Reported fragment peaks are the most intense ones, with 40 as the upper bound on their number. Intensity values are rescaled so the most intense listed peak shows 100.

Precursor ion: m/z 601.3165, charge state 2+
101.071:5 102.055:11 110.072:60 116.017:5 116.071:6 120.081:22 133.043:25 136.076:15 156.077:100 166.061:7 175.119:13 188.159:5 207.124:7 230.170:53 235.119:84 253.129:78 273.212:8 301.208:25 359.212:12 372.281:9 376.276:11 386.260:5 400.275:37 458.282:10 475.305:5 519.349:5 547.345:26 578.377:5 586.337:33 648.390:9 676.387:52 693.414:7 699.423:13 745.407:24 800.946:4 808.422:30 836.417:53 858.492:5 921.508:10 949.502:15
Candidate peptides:
  (+229.16)-AVFEC(+57.02)LPH (prob. 99%)
Molecular formula: C52[13C]4H85N12[15N]O14S
Monoisotopic mass: 1200.6164 Da
Precursor error: +1.7 ppm
Explained intensity: 78%
Backbone bonds with an ion: 7 of 7
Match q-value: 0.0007
Peptide ends: one end was not made by the enzyme
Order not shown by the fragments: none
Fragment ions:
ion	m/z
y1+	156.077
y2-H2O+	235.119
y2+	253.129
imm(H)	110.072
intact tag	230.170
b5+	836.417
b4+	676.387
b2+	400.275
a5+	808.422
b3+	547.345
b1+	301.208
imm(C(cam))	133.043
imm(F)	120.081
b6+	949.502
imm(E)	102.055
a6+	921.508
a4+	648.390
a2+	372.281
a1+	273.212
a3+	519.349

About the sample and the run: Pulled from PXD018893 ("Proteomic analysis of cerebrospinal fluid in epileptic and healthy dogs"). The sample is from Canis lupus familiaris. The sample: material: cerebrospinal fluid. Cleaved with trypsin. Tandem mass spectra were obtained on Q Exactive Plus.